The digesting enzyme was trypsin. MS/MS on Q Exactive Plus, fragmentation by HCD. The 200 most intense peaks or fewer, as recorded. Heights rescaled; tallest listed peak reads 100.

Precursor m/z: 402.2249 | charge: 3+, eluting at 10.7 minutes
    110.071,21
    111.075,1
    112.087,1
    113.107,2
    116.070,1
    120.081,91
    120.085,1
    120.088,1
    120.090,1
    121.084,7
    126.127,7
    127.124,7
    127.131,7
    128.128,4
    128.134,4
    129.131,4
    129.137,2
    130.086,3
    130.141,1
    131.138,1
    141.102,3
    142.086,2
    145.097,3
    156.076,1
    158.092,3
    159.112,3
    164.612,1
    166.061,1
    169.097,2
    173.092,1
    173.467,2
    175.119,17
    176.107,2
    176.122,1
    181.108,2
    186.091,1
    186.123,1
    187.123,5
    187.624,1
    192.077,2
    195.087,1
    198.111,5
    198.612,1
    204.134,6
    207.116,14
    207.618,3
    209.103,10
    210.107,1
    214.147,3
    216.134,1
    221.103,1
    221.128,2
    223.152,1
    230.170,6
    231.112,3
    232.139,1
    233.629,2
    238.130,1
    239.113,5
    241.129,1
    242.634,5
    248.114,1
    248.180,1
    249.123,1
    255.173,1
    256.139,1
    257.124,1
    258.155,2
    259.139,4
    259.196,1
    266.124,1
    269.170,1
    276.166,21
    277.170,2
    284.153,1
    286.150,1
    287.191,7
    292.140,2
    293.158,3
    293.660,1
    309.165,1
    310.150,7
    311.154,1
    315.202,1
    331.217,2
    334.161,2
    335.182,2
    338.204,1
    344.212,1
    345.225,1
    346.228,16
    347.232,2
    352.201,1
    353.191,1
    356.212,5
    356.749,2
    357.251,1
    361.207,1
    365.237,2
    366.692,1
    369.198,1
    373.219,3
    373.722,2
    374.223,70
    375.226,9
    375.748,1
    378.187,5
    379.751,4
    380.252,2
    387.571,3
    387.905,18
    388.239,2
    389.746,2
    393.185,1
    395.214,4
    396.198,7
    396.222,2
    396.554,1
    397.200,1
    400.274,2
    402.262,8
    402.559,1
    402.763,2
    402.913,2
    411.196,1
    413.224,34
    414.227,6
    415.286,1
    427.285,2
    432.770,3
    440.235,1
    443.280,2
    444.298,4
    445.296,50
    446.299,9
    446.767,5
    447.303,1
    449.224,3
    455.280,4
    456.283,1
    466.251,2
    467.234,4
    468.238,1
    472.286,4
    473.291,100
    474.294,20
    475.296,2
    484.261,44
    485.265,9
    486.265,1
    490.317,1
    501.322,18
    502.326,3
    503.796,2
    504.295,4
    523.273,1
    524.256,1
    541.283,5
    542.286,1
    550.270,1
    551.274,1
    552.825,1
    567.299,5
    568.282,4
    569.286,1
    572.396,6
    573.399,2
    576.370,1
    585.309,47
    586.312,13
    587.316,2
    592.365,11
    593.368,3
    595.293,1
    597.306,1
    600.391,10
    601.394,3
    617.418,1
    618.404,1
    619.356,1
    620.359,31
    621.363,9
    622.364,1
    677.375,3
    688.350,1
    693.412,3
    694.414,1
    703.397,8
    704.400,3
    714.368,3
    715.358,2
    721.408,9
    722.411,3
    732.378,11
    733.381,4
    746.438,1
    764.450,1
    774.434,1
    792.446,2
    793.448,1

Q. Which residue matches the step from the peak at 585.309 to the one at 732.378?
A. Measured gap 147.069 versus residue mass 147.068: a match to phenylalanine (F).

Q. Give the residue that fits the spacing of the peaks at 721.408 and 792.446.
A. Spacing 71.038 -> alanine (A), residue mass 71.037.

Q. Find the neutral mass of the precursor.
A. Evaluating 3 × (m/z − 1.00728) gives 1203.653 Da.

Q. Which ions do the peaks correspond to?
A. 110.071 is imm H; 111.075 is imm H iso1; 112.087 is imm R-NH3; 120.081 is imm F; 126.127 is reporter; 127.124 is reporter; 127.131 is reporter; 128.128 is reporter; 128.134 is reporter; 129.131 is reporter; 129.137 is reporter; 130.141 is reporter; 131.138 is reporter; 145.097 is int(TA-CO); 158.092 is y1-NH3+; 173.092 is int(TA); 175.119 is y1+; 176.122 is y1+ iso1; 181.108 is int(AH-CO); 198.111 is y3-H2O++; 198.612 is y3-H2O++ iso1; 207.116 is y3++; 207.618 is y3++ iso1; 209.103 is int(AH); 210.107 is int(AH) iso1; 221.103 is int(HT-H2O); 221.128 is int(FT-CO); 230.170 is intact tag; 231.112 is int(FT-H2O); 233.629 is y4-H2O++; 239.113 is int(HT); 242.634 is y4++; 249.123 is int(FT); 258.155 is y2-H2O+; 259.139 is y2-NH3+; 259.196 is a1+; 276.166 is y2+; 277.170 is y2+ iso1; 284.153 is y5-H2O++; 287.191 is b1+; 292.140 is int(TAH-H2O); 293.158 is y5++; 293.660 is y5++ iso1; 310.150 is int(TAH); 311.154 is int(TAH) iso1; 346.228 is a2+; 347.232 is a2+ iso1; 356.212 is b2-H2O+; 366.692 is y6++; 374.223 is b2+; 375.226 is b2+ iso1; 395.214 is y3-H2O+; 396.198 is y3-NH3+; 397.200 is y3-NH3+ iso1; 411.196 is int(TAHT); 413.224 is y3+; 414.227 is y3+ iso1; 445.296 is a3+; 446.299 is a3+ iso1; 447.303 is a3+ iso2; 455.280 is b3-H2O+; 456.283 is b3-H2O+ iso1; 466.251 is y4-H2O+; 467.234 is y4-NH3+; 468.238 is y4-NH3+ iso1; 473.291 is b3+; 474.294 is b3+ iso1; 475.296 is b3+ iso2; 484.261 is y4+; 485.265 is y4+ iso1; 486.265 is y4+ iso2; 567.299 is y5-H2O+; 568.282 is y5-NH3+; 569.286 is y5-NH3+ iso1; 585.309 is y5+; 586.312 is y5+ iso1; 587.316 is y5+ iso2; 592.365 is a4+; 593.368 is a4+ iso1; 620.359 is b4+; 621.363 is b4+ iso1; 622.364 is b4+ iso2; 693.412 is a5+; 694.414 is a5+ iso1; 703.397 is b5-H2O+; 704.400 is b5-H2O+ iso1; 714.368 is y6-H2O+; 721.408 is b5+; 722.411 is b5+ iso1; 732.378 is y6+; 733.381 is y6+ iso1; 764.450 is a6+; 774.434 is b6-H2O+; 792.446 is b6+; 793.448 is b6+ iso1

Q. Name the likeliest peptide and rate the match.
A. (tmt)-GSVFTAHTR (confidence 99%)

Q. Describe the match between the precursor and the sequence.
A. Theoretical m/z = 402.2260, thus error = -2.9 ppm.

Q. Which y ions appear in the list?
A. y1, y2, y3, y4, y5 and y6.